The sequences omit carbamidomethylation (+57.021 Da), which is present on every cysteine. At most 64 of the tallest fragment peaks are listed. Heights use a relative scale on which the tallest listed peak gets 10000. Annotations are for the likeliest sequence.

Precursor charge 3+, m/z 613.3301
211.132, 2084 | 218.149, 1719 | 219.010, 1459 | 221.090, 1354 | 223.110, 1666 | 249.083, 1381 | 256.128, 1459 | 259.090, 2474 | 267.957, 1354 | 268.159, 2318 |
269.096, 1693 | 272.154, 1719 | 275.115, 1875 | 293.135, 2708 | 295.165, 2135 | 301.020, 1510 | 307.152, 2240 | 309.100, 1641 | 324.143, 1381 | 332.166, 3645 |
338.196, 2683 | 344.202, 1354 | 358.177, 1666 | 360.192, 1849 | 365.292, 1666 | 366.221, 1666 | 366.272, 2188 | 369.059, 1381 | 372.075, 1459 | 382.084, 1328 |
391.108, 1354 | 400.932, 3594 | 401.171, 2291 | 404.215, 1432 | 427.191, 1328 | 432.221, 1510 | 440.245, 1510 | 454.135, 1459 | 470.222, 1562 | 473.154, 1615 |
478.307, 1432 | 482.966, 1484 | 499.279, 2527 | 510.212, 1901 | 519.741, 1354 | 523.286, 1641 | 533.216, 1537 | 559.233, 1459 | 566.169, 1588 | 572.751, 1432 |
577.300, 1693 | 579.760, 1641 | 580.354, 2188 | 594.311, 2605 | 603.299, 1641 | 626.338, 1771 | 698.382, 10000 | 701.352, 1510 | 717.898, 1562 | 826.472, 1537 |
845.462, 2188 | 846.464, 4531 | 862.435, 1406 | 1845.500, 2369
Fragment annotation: 218.149 -> y2+, 478.307 -> y4+, 698.382 -> y6+, 845.462 -> y7+, 332.166 -> b3-H2O+, 862.435 -> b9-H2O+, 223.110 -> a2+
Best candidate: YSVIASSATLFGYLFAK
Est. probability: 90%
Mods: none
Molecular formula: C89H132N18O24
Calculated mass: 1836.9662 Da
Mass error: +1.2 ppm
Backbone bonds with an ion: 4 of 16
Precursor neutral mass: 1836.968 Da
Residues the ladder does not order: Y1-L10, G12-Y13, L14-F15, A16-K17

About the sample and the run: Source species: Saccharomyces cerevisiae. The study asks how the Pet20-domain protein Mrx6, with Pet20 and Mam33, regulates mitochondrial DNA copy number in budding yeast through the Lon protease Pim1. Mitochondrial proteomes and immunoprecipitates from wild-type and mutant strains were analysed by LC-MS/MS to find proteins stabilised when the Mrx6-Pim1 interaction is lost. Sample details: material: mitochondria. Enzyme used for proteolysis: trypsin. The mass spectrometer used for acquisition was impact II. Peaks come from MaxQuant's processed lists, in which most multiply charged fragments are given as 1+.